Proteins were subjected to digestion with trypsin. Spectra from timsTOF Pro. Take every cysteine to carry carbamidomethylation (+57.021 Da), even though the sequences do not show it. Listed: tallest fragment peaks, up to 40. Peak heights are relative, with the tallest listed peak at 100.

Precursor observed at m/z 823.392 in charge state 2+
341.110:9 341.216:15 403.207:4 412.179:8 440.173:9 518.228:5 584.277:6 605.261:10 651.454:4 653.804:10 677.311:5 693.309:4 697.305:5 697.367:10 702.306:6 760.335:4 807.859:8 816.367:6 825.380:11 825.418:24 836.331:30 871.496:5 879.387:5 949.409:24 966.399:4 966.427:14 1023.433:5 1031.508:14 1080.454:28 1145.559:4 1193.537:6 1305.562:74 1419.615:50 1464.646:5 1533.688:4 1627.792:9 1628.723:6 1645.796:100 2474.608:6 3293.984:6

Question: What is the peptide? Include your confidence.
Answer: IINPQMICASDNNR [very strong, 99%]

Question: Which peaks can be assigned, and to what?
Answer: 341.216 -> b3, 403.207 -> y3, 518.228 -> y4, 605.261 -> y5, 697.367 -> b6, 836.331 -> y7, 949.409 -> y8, 1080.454 -> y9, 1305.562 -> y11, 1419.615 -> y12

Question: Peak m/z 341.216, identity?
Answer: m/z 341.216 = b3; the first 3 residues (IIN), charge 1+.